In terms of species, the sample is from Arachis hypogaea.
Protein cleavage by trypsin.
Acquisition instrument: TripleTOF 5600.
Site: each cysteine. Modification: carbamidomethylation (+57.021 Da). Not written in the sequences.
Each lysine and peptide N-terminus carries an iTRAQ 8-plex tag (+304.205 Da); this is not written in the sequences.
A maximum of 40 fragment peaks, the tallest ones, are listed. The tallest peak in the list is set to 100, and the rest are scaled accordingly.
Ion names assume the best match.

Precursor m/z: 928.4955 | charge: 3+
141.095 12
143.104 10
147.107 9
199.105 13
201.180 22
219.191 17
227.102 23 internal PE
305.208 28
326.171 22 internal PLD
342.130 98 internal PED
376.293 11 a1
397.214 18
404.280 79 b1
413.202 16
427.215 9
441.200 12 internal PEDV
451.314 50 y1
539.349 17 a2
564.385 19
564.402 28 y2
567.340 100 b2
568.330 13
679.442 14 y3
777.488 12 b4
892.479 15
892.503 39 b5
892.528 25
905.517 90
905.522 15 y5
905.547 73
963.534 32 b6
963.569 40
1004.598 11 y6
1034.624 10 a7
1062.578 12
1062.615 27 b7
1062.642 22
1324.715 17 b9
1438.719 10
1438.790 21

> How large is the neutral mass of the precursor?
The calculation (m/z − 1.00728) × 3 returns 2782.465 Da.

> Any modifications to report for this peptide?
No.

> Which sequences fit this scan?
- VYPLDAVFDNPEDVPEDIK (prob. 99%)

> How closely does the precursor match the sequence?
+4.3 ppm, based on a calculated m/z of 928.4915.